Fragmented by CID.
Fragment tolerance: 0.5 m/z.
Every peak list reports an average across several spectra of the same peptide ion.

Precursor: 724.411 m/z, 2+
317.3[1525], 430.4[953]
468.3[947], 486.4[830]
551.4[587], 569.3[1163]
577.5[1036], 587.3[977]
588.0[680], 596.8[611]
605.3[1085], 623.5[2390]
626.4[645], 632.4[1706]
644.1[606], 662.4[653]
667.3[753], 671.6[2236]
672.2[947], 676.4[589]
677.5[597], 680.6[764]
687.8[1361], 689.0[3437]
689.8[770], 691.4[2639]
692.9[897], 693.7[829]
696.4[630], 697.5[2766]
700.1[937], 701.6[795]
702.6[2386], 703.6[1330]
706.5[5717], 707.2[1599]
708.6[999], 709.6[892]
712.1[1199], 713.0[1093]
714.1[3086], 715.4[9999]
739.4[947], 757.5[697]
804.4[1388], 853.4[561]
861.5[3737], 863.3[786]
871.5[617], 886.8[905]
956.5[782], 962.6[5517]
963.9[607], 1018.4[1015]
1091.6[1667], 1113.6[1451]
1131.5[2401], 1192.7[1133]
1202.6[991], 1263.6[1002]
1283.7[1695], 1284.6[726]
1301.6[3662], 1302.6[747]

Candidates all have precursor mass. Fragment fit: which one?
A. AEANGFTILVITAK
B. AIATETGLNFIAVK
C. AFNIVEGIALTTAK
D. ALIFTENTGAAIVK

B. Counting the matched b and y ions gives 6 for A, 22 for B, 2 for C and 7 for D.

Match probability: 0.99
What each peak is: 715.4 precursor-H2O++; 962.6 y9+; 861.5 y8+; 1301.6 b13+; 689.0 y13++; 691.4 y6+; 1131.5 b11+; 632.4 y12++; 1283.7 b13-H2O+; 1091.6 y10+; 317.3 y3+; 1113.6 b11-H2O+; 804.4 y7+; 569.3 b6-H2O+; 1192.7 y11+; 577.5 y5+; 1018.4 b10+; 1263.6 y12+; 1202.6 b12+; 587.3 b6+; 430.4 y4+; 468.3 b5-H2O+; 739.4 b8-H2O+; 486.4 b5+; 1302.6 b13+ 13C; 757.5 b8+; 588.0 y11-H2O++; 626.4 b7-H2O+; 871.5 b9+; 596.8 y11++; 853.4 b9-H2O+